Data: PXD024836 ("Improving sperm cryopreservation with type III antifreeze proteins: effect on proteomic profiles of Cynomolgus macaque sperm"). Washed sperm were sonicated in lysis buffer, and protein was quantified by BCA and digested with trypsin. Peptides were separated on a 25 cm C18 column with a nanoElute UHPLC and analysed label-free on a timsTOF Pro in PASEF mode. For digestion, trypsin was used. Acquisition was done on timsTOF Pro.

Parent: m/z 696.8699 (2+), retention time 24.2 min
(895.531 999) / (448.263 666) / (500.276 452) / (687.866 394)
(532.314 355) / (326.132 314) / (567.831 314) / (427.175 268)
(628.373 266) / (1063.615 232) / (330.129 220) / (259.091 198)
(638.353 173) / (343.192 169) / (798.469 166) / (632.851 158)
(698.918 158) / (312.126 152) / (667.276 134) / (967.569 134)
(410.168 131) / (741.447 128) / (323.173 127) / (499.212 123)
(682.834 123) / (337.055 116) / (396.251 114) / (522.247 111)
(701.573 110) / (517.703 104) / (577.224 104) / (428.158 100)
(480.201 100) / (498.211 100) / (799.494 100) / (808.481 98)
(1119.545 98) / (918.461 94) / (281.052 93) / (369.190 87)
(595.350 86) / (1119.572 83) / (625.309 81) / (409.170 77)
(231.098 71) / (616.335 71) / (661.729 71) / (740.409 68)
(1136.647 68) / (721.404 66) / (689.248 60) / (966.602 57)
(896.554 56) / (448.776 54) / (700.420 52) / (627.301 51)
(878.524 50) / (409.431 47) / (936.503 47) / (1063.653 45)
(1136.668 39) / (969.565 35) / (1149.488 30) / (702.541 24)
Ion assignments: 231.098 [a2]; 259.091 [b2]; 330.129 [b3]; 409.170 [b4-H2O]; 427.175 [b4]; 448.263 [y8^2]; 480.201 [b5-H2O]; 498.211 [b5]; 500.276 [y4]; 532.314 [y10^2]; 567.831 [y11^2]; 628.373 [y5]; 687.866 [precursor-H2O^2]; 741.447 [y6]; 798.469 [y7]; 878.524 [y8-NH3]; 895.531 [y8]; 1063.615 [y10]; 1119.572 [b11]
Best candidate: EEAPAPGIKPEVR
Confidence in the match: very high
Mods: none
Calculated mass: 1391.7409 Da
Precursor error: -11.2 ppm
Bond coverage: 9 of 12
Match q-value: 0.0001